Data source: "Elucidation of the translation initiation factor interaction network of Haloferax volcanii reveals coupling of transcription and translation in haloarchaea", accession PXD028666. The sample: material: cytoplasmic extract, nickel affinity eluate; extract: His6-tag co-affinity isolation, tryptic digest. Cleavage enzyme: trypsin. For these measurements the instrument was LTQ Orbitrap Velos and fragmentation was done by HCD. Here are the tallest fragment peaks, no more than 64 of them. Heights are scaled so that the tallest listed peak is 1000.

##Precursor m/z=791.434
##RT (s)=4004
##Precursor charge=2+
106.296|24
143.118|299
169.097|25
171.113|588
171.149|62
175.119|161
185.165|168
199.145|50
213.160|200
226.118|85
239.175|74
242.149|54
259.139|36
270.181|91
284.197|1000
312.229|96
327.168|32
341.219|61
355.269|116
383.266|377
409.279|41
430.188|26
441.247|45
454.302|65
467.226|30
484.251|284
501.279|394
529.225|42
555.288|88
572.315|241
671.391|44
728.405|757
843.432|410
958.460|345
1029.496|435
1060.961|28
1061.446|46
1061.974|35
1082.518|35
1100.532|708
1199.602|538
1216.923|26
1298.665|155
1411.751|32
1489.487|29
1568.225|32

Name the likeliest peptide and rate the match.
AVLVVAADDGVAPQTR
Confidence: very high

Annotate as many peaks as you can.
175.119 y1 | 501.279 y4 | 572.315 y5 | 728.405 y7 | 843.432 y8 | 958.460 y9 | 1029.496 y10 | 1100.532 y11 | 1199.602 y12 | 1298.665 y13 | 1411.751 y14 | 171.113 b2 | 284.197 b3 | 383.266 b4 | 259.139 y2-NH3 | 484.251 y4-NH3 | 555.288 y5-NH3 | 1082.518 y11-H2O | 143.118 a2 | 355.269 a4 | 169.097 internal-AP | 171.149 internal-VV-CO | 185.165 internal-VL-CO | 199.145 internal-VV | 213.160 internal-VL | 226.118 internal-PQ | 242.149 internal-VAA | 270.181 internal-VVA | 312.229 internal-VLV | 327.168 internal-PQT | 341.219 internal-VVAA